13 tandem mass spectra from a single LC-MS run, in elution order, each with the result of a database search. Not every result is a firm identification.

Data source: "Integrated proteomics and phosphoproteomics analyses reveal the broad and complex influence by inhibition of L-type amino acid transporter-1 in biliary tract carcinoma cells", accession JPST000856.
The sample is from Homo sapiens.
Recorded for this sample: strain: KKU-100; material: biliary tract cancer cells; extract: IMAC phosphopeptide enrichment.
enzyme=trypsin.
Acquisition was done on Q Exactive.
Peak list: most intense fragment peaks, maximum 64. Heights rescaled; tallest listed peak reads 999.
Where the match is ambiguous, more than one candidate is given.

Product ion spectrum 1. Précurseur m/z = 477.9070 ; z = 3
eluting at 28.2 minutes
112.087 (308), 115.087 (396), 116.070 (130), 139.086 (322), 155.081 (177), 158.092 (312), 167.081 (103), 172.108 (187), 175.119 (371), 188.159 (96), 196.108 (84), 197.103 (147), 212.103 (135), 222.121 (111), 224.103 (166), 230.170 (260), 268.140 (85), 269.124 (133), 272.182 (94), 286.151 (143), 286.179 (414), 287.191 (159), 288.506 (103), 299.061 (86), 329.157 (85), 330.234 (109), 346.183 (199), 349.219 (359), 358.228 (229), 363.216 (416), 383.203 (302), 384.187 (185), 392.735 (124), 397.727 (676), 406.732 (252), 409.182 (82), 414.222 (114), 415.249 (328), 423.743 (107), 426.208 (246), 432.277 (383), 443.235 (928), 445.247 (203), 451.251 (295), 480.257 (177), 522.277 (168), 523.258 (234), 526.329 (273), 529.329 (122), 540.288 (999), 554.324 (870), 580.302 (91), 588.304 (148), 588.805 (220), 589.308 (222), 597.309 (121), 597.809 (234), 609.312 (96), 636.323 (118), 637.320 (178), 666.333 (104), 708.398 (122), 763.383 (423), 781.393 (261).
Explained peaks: 175.119 -> y1 +R, 346.183 -> y4 +GGG, 443.235 -> y5 +P, 222.121 -> y5^2+, 540.288 -> y6 +P, 287.191 -> b1 +[+229.1629]-G, 358.228 -> b2 +A, 415.249 -> b3 +G, 286.179 -> b4^2+ +R, 363.216 -> b6^2+ +PG, 158.092 -> y1-NH3, 329.157 -> y4-NH3, 426.208 -> y5-NH3, 523.258 -> y6-NH3, 609.312 -> y7-H3PO4, 666.333 -> y8-H3PO4, 763.383 -> y9-H3PO4, 554.324 -> b4-NH3, 708.398 -> b6-NH3, 397.727 -> b7-H3PO4^2+, 330.234 -> a2, 445.247 -> precursor-H3PO4^3+, 155.081 -> internal PG, 212.103 -> internal PGG, 269.124 -> internal PGGG, 112.087 -> imm R-NH3, 230.170 -> whole tag
ID: [+229.1629]-GAGRPGS[+79.9663]PPGGGR, 99%

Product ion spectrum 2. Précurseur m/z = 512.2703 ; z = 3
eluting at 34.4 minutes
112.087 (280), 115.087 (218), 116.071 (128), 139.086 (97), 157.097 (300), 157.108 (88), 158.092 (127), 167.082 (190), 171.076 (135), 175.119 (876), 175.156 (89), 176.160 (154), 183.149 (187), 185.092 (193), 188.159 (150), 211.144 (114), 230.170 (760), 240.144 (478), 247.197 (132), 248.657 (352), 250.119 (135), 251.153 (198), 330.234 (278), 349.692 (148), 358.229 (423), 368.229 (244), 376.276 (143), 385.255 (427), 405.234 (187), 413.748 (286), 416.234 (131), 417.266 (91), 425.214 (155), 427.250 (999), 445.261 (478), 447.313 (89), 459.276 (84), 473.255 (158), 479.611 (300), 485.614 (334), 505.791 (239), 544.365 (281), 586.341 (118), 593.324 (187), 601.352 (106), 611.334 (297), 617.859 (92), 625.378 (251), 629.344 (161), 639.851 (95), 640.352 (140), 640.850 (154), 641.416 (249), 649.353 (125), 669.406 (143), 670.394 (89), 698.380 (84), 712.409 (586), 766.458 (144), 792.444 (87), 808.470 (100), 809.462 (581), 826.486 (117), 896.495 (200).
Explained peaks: 175.119 -> y1 +R, 385.255 -> y3 +PI, 826.486 -> y7, 413.748 -> y7^2+, 505.791 -> y9^2+ +PS, 358.229 -> b1 +[+229.1629]-Q, 157.108 -> y1-H2O, 158.092 -> y1-NH3, 368.229 -> y3-NH3, 625.378 -> y5-NH3, 712.409 -> y6-NH3, 808.470 -> y7-H2O, 809.462 -> y7-NH3, 405.234 -> y7-NH3^2+, 896.495 -> y8-NH3, 427.250 -> b2-H3PO4, 611.334 -> b4-H3PO4, 330.234 -> a1, 479.611 -> precursor-H3PO4^3+, 157.097 -> internal PS-CO, 167.082 -> internal PS-H2O, 183.149 -> internal PI-CO, 185.092 -> internal PS, 211.144 -> internal PI, 112.087 -> imm R-NH3, 230.170 -> whole tag
ID: [+229.1629]-QS[+79.9663]PSPSTRPIR, 70%; or [+229.1629]-QSPS[+79.9663]PSTRPIR, 25%
The fragments leave the site open.

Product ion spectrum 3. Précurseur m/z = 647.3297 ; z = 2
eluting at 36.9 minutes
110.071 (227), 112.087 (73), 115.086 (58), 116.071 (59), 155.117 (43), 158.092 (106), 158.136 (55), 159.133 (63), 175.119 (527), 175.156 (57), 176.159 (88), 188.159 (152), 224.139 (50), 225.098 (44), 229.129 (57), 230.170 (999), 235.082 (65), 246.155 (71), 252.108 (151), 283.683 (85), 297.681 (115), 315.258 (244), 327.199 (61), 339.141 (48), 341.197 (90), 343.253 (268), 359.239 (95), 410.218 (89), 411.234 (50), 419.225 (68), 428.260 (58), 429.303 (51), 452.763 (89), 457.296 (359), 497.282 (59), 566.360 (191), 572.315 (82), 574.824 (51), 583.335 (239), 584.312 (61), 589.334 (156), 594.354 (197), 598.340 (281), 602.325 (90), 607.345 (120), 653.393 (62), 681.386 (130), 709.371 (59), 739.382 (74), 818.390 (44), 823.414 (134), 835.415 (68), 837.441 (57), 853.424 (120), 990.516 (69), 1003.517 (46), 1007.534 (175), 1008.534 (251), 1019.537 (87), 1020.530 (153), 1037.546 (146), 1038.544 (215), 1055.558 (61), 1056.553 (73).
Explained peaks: 175.119 -> y1 +R, 246.155 -> y2 +A, 359.239 -> y3 +L, 343.253 -> b1 +[+229.1629]-I, 457.296 -> b2 +N, 594.354 -> b3 +H, 681.386 -> b4 +S, 341.197 -> b4^2+, 158.092 -> y1-NH3, 229.129 -> y2-NH3, 428.260 -> y4-H3PO4, 602.325 -> y6-H3PO4, 739.382 -> y7-H3PO4, 853.424 -> y8-H3PO4, 837.441 -> b6-H3PO4, 419.225 -> b6-H3PO4^2+, 315.258 -> a1, 429.303 -> a2, 566.360 -> a3, 653.393 -> a4, 598.340 -> precursor-H3PO4^2+, 225.098 -> internal HS, 252.108 -> internal NH, 339.141 -> internal NHS, 110.071 -> imm H, 112.087 -> imm R-NH3, 230.170 -> whole tag
ID: [+229.1629]-INHSSS[+79.9663]LAR, 95%

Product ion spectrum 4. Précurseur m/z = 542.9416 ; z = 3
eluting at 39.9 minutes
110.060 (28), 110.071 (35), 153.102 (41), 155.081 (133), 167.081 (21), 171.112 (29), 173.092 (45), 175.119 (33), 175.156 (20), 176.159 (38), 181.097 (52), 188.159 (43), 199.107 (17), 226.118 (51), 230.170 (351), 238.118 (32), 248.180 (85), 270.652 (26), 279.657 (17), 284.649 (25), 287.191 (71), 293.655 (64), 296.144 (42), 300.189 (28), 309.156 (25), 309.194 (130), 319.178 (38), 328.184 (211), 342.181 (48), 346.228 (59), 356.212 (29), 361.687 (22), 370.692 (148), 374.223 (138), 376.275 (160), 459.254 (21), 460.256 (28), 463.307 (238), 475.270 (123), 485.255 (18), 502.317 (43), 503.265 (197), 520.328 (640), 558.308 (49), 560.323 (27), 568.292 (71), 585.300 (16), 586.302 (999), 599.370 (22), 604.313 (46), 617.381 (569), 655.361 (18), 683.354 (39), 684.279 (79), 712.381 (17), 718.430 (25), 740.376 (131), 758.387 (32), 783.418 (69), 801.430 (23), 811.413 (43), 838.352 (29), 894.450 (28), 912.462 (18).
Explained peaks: 376.275 -> y1 +K[+229.1629], 463.307 -> y2 +S, 520.328 -> y3 +G, 617.381 -> y4 +P, 309.194 -> y4^2+, 718.430 -> y5 +T, 287.191 -> b1 +[+229.1629]-G, 374.223 -> b2 +S, 503.265 -> b3 +E, 684.279 -> b4 +T[+79.9663], 838.352 -> b6 +PG, 502.317 -> y3-H2O, 599.370 -> y4-H2O, 300.189 -> y4-H2O^2+, 356.212 -> b2-H2O, 485.255 -> b3-H2O, 586.302 -> b4-H3PO4, 683.354 -> b5-H3PO4, 740.376 -> b6-H3PO4, 811.413 -> b7-H3PO4, 912.462 -> b8-H3PO4, 346.228 -> a2, 475.270 -> a3, 155.081 -> internal PG, 171.112 -> internal TP-CO, 173.092 -> internal AT, 181.097 -> internal TP-H2O, 199.107 -> internal TP, 226.118 -> internal PGA, 230.170 -> whole tag
ID: [+229.1629]-GSET[+79.9663]PGATPGSK[+229.1629], 99%

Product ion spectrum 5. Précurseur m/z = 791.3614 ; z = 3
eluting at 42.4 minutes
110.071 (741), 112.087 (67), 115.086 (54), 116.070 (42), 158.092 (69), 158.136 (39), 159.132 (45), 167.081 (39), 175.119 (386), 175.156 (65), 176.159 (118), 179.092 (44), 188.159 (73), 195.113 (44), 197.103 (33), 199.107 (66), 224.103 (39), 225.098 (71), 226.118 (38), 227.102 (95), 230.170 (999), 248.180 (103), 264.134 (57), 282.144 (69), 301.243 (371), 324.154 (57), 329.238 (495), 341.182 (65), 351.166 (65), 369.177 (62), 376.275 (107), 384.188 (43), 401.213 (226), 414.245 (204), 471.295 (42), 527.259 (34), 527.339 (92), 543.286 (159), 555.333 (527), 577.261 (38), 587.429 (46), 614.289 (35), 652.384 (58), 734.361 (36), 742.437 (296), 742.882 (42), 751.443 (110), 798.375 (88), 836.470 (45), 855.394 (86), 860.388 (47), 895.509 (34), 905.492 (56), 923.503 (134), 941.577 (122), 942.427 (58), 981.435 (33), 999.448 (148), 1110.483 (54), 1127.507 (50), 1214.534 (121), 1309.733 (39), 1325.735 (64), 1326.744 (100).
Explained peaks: 175.119 -> y1 +R, 401.213 -> y3 +PE, 329.238 -> b1 +[+229.1629]-V, 555.333 -> b3 +PE, 652.384 -> b4 +P, 836.470 -> b6 +PS, 923.503 -> b7 +S, 158.092 -> y1-NH3, 384.188 -> y3-NH3, 527.259 -> y5-H3PO4, 264.134 -> y5-H3PO4^2+, 614.289 -> y6-H3PO4, 351.166 -> y7-H3PO4^2+, 798.375 -> y8-H3PO4, 855.394 -> y9-H3PO4, 942.427 -> y10-H3PO4, 999.448 -> y11-H3PO4, 1127.507 -> y12-H3PO4, 1214.534 -> y13-H3PO4, 860.388 -> y18-H3PO4^2+, 905.492 -> b7-H2O, 301.243 -> a1, 527.339 -> a3, 895.509 -> a7, 195.113 -> internal PP, 197.103 -> internal SH-CO, 199.107 -> internal PE-CO, 225.098 -> internal SH, 227.102 -> internal PE, 282.144 -> internal PPS, 324.154 -> internal PEP, 369.177 -> internal PPSS, 110.071 -> imm H, 112.087 -> imm R-NH3, 230.170 -> whole tag
ID: [+229.1629]-VPEPPSSHSQGSGPSSGS[+79.9663]PER, 85%; or [+229.1629]-VPEPPSSHSQGSGPSS[+79.9663]GSPER, 10%
The fragments leave the site open.

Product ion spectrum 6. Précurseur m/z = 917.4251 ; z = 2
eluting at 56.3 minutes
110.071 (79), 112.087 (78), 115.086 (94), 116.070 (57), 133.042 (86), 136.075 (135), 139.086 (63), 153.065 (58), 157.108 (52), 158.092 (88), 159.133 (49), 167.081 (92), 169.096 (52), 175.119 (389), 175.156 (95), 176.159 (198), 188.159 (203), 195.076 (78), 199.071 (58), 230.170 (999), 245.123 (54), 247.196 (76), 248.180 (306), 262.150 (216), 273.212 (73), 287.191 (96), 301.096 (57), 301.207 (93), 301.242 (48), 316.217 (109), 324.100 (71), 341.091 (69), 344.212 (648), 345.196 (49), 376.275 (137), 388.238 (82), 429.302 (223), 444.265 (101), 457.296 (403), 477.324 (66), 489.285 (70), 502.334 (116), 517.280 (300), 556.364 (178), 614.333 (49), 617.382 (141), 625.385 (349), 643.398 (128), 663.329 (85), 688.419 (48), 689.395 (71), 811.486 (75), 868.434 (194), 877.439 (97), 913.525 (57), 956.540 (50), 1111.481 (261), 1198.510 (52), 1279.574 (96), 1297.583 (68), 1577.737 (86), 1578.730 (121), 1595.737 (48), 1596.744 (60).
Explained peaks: 175.119 -> y1 +R, 262.150 -> y2 +S, 1111.481 -> y9, 344.212 -> b1 +[+229.1629]-N, 457.296 -> b2 +L, 556.364 -> b3 +V, 157.108 -> y1-H2O, 158.092 -> y1-NH3, 245.123 -> y2-NH3, 1279.574 -> y11-H3PO4, 625.385 -> b4-H3PO4, 956.540 -> b7-H3PO4, 1297.583 -> b9-H2O, 316.217 -> a1, 429.302 -> a2, 868.434 -> precursor-H3PO4^2+, 112.087 -> imm R-NH3, 133.042 -> imm C(cam), 136.075 -> imm Y, 230.170 -> whole tag
ID: [+229.1629]-NLVS[+79.9663]PAYC[+57.0215]TQESR, 90%; or [+229.1629]-NLVSPAYC[+57.0215]T[+79.9663]QESR, 10%
The fragments leave the site open.

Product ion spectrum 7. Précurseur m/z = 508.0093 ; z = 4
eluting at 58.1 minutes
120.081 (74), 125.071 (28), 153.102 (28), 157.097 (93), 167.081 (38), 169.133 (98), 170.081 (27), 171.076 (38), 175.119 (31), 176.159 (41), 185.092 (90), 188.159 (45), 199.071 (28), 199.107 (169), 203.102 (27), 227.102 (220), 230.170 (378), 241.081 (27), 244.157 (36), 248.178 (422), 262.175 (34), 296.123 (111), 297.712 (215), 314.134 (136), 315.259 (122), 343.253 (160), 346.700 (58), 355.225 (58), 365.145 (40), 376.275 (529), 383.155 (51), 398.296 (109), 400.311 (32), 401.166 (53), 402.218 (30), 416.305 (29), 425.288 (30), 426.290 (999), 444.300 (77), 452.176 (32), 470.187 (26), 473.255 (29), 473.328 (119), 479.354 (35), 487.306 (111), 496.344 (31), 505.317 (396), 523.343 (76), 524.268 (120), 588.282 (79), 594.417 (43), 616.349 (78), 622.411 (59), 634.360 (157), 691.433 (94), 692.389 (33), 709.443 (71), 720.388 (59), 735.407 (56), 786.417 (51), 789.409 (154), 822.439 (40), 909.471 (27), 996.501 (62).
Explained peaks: 376.275 -> y1 +K[+229.1629], 505.317 -> y2 +E, 634.360 -> y3 +E, 735.407 -> y4 +T, 822.439 -> y5 +S, 909.471 -> y6 +S, 996.501 -> y7 +S, 343.253 -> b1 +[+229.1629]-L, 524.268 -> b2 +T[+79.9663], 720.388 -> b4 +PV, 487.306 -> y2-H2O, 244.157 -> y2-H2O^2+, 616.349 -> y3-H2O, 426.290 -> b2-H3PO4, 523.343 -> b3-H3PO4, 622.411 -> b4-H3PO4, 709.443 -> b5-H3PO4, 789.409 -> b5-H2O, 315.259 -> a1, 692.389 -> a4, 157.097 -> internal SP-CO, 167.081 -> internal SP-H2O, 185.092 -> internal SP, 199.107 -> internal PE-CO, 227.102 -> internal PE, 296.123 -> internal SPE-H2O, 314.134 -> internal SPE, 401.166 -> internal SPES, 230.170 -> whole tag
ID: [+229.1629]-LT[+79.9663]PVSPESSSTEEK[+229.1629], 99%

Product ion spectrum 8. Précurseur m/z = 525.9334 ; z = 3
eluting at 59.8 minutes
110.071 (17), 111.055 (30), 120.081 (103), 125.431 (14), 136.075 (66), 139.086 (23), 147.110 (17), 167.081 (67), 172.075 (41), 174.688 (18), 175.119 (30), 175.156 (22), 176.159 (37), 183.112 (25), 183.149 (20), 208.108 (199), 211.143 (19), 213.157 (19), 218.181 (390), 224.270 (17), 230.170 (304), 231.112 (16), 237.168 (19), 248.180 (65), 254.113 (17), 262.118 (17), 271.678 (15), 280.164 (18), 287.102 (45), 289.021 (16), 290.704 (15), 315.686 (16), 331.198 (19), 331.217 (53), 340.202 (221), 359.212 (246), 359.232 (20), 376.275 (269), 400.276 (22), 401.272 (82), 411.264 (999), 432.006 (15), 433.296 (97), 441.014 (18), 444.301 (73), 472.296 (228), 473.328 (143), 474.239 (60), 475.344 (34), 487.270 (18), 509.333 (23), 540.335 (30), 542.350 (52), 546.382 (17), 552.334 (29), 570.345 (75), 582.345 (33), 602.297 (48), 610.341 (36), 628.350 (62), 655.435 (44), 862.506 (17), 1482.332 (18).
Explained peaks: 376.275 -> y1 +K[+229.1629], 473.328 -> y2 +P, 237.168 -> y2^2+, 359.212 -> b1 +[+229.1629]-E, 472.296 -> b2 +L, 542.350 -> y3-H3PO4, 271.678 -> y3-H3PO4^2+, 655.435 -> y4-H3PO4, 628.350 -> b4-H3PO4, 331.217 -> a1, 444.301 -> a2, 230.170 -> whole tag
ID: [+229.1629]-ELSS[+79.9663]PIS[+79.9663]PK[+229.1629], 85%; or [+229.1629]-ELS[+79.9663]SPIS[+79.9663]PK[+229.1629], 15%
The fragments leave the site open.

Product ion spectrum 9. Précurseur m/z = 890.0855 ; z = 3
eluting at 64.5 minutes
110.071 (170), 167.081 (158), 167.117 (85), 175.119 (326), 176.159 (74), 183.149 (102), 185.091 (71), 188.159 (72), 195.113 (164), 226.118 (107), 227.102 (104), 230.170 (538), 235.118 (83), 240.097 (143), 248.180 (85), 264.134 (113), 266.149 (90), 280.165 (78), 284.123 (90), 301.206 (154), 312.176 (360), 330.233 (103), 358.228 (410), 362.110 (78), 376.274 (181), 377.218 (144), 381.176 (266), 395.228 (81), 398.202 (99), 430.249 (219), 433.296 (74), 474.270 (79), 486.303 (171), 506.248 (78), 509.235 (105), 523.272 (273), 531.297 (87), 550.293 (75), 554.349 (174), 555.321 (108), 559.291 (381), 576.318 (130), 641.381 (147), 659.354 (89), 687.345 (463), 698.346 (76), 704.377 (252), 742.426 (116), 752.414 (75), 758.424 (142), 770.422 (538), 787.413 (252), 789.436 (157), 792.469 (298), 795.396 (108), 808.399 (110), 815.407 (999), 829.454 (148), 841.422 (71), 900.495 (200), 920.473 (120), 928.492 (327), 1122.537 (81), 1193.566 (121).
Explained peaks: 175.119 -> y1 +R, 312.176 -> y2 +H, 523.272 -> y4 +PN, 808.399 -> y7 +PST, 301.206 -> b1 +[+229.1629]-A, 430.249 -> b2 +E, 559.291 -> b3 +E, 687.345 -> b4 +Q, 815.407 -> b5 +Q, 928.492 -> b6 +L, 506.248 -> y4-NH3, 531.297 -> a3, 659.354 -> a4, 787.413 -> a5, 900.495 -> a6, 362.110 -> internal S[+79.9663]PP, 110.071 -> imm H, 230.170 -> whole tag
ID: [+229.1629]-AEEQQLPPPLS[+79.9663]PPS[+79.9663]PSTPNHR, 80%; or [+229.1629]-AEEQQLPPPLSPPSPS[+79.9663]T[+79.9663]PNHR, 5%; or none of these, 15%
The fragments leave the site open.

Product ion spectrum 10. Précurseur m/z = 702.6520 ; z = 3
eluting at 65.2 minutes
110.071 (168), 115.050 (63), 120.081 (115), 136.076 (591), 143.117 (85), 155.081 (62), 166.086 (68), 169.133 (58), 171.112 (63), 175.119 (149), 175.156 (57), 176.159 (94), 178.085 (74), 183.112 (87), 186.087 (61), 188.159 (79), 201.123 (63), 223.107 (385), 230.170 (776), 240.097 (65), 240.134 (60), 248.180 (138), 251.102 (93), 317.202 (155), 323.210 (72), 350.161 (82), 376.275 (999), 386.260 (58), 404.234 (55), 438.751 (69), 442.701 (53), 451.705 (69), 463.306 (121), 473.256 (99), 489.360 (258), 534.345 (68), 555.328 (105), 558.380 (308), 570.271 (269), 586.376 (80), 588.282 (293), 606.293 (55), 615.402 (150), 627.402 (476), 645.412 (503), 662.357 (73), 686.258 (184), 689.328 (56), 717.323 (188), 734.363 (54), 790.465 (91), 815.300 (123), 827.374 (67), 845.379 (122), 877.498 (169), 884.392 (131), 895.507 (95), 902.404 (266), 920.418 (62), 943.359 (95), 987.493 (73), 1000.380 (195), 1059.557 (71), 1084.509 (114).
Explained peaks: 376.275 -> y1 +K[+229.1629], 489.360 -> y2 +L, 317.202 -> b1 +[+229.1629]-S, 404.234 -> b2 +S, 686.258 -> b4 +S[+79.9663]D, 815.300 -> b5 +E, 943.359 -> b6 +Q, 1000.380 -> b7 +G, 558.380 -> y3-H3PO4, 645.412 -> y4-H3PO4, 323.210 -> y4-H3PO4^2+, 895.507 -> y6-H3PO4, 473.256 -> b3-H3PO4, 588.282 -> b4-H3PO4, 717.323 -> b5-H3PO4, 845.379 -> b6-H3PO4, 902.404 -> b7-H3PO4, 143.117 -> internal GL-CO, 171.112 -> internal GL, 183.112 -> internal LS-H2O, 186.087 -> internal QG, 201.123 -> internal LS, 223.107 -> internal SY-CO, 251.102 -> internal SY, 136.076 -> imm Y, 230.170 -> whole tag
ID: [+229.1629]-SSS[+79.9663]DEQGLSYSS[+79.9663]LK[+229.1629], 90%

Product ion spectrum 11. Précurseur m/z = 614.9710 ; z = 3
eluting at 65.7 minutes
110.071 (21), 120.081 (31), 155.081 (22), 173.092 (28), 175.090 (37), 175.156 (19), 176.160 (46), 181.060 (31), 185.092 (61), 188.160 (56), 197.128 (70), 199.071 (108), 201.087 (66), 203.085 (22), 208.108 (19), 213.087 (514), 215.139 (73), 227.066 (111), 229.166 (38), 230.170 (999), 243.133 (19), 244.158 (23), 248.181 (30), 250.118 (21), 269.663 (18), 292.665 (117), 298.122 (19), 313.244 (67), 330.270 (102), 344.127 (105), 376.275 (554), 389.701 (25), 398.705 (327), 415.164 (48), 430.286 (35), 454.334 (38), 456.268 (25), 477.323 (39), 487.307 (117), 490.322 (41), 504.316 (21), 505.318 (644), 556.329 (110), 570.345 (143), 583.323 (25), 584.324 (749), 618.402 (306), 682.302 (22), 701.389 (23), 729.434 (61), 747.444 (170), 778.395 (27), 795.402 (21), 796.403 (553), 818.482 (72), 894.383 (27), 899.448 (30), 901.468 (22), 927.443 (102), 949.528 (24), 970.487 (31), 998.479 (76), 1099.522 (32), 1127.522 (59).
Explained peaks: 376.275 -> y1 +K[+229.1629], 505.318 -> y2 +E, 618.402 -> y3 +I, 747.444 -> y4 +E, 818.482 -> y5 +A, 949.528 -> y6 +M, 682.302 -> b3 +[+42.0106]-S[+79.9663]DK[+229.1629], 894.383 -> b5 +PD, 487.307 -> y2-H2O, 244.158 -> y2-H2O^2+, 729.434 -> y4-H2O, 227.066 -> b2-H3PO4, 584.324 -> b3-H3PO4, 292.665 -> b3-H3PO4^2+, 796.403 -> b5-H3PO4, 398.705 -> b5-H3PO4^2+, 927.443 -> b6-H3PO4, 998.479 -> b7-H3PO4, 1127.522 -> b8-H3PO4, 173.092 -> internal AE-CO, 175.090 -> internal MA-CO, 185.092 -> internal PD-CO, 201.087 -> internal AE, 203.085 -> internal MA, 213.087 -> internal PD, 215.139 -> internal EI-CO, 243.133 -> internal EI, 344.127 -> internal PDM, 415.164 -> internal PDMA, 570.345 -> internal DK[+229.1629]P, 701.389 -> internal K[+229.1629]PDM, 230.170 -> whole tag
ID: [+42.0106]-S[+79.9663]DK[+229.1629]PDMAEIEK[+229.1629], 99%

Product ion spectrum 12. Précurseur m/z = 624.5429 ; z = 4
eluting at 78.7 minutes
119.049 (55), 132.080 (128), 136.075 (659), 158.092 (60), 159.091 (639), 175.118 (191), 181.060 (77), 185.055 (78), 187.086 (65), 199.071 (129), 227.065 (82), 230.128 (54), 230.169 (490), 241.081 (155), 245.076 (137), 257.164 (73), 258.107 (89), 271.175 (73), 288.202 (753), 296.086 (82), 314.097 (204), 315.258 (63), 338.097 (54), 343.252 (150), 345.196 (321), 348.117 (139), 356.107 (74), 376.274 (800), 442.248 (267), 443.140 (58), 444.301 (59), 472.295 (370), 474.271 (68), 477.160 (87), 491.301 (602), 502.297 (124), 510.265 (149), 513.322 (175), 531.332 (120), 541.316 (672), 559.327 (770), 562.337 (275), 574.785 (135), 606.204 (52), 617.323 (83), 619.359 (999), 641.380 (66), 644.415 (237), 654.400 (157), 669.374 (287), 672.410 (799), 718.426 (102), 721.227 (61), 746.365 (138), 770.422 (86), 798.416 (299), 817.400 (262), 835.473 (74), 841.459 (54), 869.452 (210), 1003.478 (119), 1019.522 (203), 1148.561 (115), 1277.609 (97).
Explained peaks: 376.274 -> y1 +K[+229.1629], 491.301 -> y2 +D, 562.337 -> y3 +A, 619.359 -> y4 +G, 718.426 -> y5 +V, 343.252 -> b1 +[+229.1629]-L, 472.295 -> b2 +E, 559.327 -> b3 +S, 672.410 -> b4 +L, 835.473 -> b5 +Y, 474.271 -> y2-NH3, 541.316 -> b3-H2O, 654.400 -> b4-H2O, 1019.522 -> b7-H3PO4, 1148.561 -> b8-H3PO4, 1277.609 -> b9-H3PO4, 315.258 -> a1, 444.301 -> a2, 531.332 -> a3, 644.415 -> a4, 227.065 -> internal DE-H2O, 245.076 -> internal DE, 136.075 -> imm Y, 230.169 -> whole tag
ID: [+229.1629]-LESLYS[+79.9663]DEEDESAVGADK[+229.1629], 99%

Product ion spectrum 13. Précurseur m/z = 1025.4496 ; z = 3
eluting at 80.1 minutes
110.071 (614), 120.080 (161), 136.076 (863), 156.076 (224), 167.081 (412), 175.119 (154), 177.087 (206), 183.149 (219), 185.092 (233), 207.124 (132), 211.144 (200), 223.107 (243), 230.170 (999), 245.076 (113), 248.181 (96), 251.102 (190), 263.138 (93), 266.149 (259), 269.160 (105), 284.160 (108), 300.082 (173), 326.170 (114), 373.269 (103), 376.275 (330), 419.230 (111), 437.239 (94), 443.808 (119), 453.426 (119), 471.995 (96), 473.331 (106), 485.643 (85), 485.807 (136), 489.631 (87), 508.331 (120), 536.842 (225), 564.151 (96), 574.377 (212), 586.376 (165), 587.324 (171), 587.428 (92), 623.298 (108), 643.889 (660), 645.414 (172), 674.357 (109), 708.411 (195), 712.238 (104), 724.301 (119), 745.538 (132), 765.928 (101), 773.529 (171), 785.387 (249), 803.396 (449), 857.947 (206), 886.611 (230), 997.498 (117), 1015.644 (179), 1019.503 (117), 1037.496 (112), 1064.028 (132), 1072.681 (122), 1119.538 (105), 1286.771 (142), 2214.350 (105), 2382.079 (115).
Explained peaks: 177.087 -> y2 +SA, 623.298 -> y6, 587.428 -> b1 +[+229.1629]-K[+229.1629], 773.529 -> b3 +SV, 886.611 -> b4 +I, 443.808 -> b4^2+, 508.331 -> b5^2+ +E, 1072.681 -> b6 +G, 536.842 -> b6^2+, 586.376 -> b7^2+ +V, 1286.771 -> b8 +D, 643.889 -> b8^2+, 708.411 -> b9^2+ +E, 765.928 -> b10^2+ +D, 857.947 -> b12-H3PO4^2+, 745.538 -> a3, 266.149 -> internal PSV-H2O, 284.160 -> internal PSV, 136.076 -> imm Y, 230.170 -> whole tag
ID: [+229.1629]-K[+229.1629]SVIEGVDEDS[+79.9663]DIS[+79.9663]DDEPSVYSA, 70%; or [+229.1629]-K[+229.1629]SVIEGVDEDS[+79.9663]DISDDEPS[+79.9663]VYSA, 25%
The fragments leave the site open.